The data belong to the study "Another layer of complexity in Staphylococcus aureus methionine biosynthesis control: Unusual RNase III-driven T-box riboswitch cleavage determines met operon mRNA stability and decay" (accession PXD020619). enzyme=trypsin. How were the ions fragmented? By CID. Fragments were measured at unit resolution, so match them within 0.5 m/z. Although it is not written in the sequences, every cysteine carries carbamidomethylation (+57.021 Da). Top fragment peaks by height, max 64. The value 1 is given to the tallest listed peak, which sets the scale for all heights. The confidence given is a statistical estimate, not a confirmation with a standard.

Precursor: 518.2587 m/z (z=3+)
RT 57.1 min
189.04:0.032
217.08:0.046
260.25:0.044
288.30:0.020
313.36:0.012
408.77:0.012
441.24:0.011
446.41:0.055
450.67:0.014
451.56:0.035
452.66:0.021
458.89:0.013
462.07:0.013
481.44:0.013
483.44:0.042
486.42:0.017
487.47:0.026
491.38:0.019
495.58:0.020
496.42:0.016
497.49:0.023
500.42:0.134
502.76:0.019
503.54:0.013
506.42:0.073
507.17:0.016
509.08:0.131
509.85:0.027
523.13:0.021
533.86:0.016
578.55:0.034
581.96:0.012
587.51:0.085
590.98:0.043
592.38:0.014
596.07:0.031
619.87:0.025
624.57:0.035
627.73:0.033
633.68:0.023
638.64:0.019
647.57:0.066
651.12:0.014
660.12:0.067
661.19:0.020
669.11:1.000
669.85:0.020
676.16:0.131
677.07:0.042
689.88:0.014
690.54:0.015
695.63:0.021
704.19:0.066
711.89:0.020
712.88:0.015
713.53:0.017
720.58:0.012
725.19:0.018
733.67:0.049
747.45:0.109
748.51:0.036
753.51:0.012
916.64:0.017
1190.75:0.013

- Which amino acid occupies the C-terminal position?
  Lysine, K.

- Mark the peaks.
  [(260.25, "y2"), (487.47, "y4"), (624.57, "y5"), (523.13, "y8^2+"), (587.51, "y9^2+"), (669.11, "y10^2+"), (446.41, "y10^3+"), (733.67, "y11^2+"), (217.08, "b2"), (509.08, "b4"), (590.98, "b9^2+"), (647.57, "b10^2+"), (704.19, "b11^2+"), (189.04, "a2")]

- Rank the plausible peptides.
  SEYEKYEHNILK
Conf.: high, 99%
Lower-ranked matches: -